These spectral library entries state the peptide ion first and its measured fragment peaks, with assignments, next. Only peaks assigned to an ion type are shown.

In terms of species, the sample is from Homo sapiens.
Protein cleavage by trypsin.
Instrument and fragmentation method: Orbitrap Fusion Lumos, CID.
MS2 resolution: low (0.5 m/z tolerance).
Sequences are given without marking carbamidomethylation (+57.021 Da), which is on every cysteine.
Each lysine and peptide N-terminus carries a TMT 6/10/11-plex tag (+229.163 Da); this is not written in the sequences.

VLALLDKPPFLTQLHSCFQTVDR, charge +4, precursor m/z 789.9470
606.53 : 615 b7²⁺
626.40 : 77 b4
746.63 : 134 y12²⁺
765.43 : 115 y6
768.71 : 999 y17³⁺
777.00 : 198 b10²⁺
833.60 : 147 b11²⁺
854.47 : 423 b6
855.48 : 173 b6 isotope
875.49 : 80 b12-NH3²⁺ or b12-H2O²⁺
948.20 : 412 b13²⁺
973.70 : 100 y16²⁺
1004.72 : 410 b14²⁺
1012.33 : 335 y8
1013.42 : 230 y8 isotope
1149.43 : 233 y9
1150.43 : 133 y9 isotope
1262.44 : 131 y10
Match confidence: confident, 99%

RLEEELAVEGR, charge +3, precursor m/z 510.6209
158.06 : 23 y1-NH3
215.12 : 29 y2-NH3
232.18 : 333 y2
314.75 : 96 b3²⁺
361.19 : 67 y3
379.30 : 124 b4²⁺
443.82 : 318 b5²⁺
460.26 : 129 y4
482.37 : 28 b2-NH3
500.40 : 159 b6²⁺
504.71 : 79 p-H2O³⁺
531.29 : 205 y5
535.89 : 402 b7²⁺
585.43 : 303 b8²⁺
611.36 : 39 b3-NH3
644.36 : 145 y6
649.94 : 999 b9²⁺
678.28 : 85 b10²⁺
740.40 : 36 b4-NH3
773.40 : 75 y7
869.46 : 84 b5-NH3
886.42 : 24 b5
902.40 : 37 y8
1070.59 : 52 b7
Match confidence: confident, 99%

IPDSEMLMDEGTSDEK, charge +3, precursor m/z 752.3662
343.22 : 238 b1
376.24 : 764 y1
451.75 : 150 b6²⁺
505.28 : 680 y2
508.24 : 649 b7²⁺
573.84 : 441 b8²⁺
611.82 : 150 y9-H2O²⁺
620.32 : 812 y3
625.30 : 282 b4-NH3
696.11 : 828 b10²⁺
707.37 : 806 y4
724.35 : 333 b11²⁺
734.34 : 307 y11-NH3²⁺ or y11-H2O²⁺
765.80 : 228 b12-H2O²⁺
771.37 : 290 b5
774.90 : 607 b12²⁺
808.41 : 896 y5
809.31 : 999 b13-H2O²⁺
818.55 : 155 b13²⁺
847.38 : 397 y6-H2O
865.39 : 506 y6
866.58 : 247 y6 isotope
876.12 : 157 b14²⁺
902.39 : 489 b6
931.43 : 220 b15-H2O²⁺
940.39 : 333 b15²⁺
976.44 : 161 y7-H2O
1015.52 : 543 b7
1091.46 : 181 y8-H2O
1146.54 : 672 b8
1261.55 : 266 b9
1390.55 : 230 b10
Match confidence: confident, 99%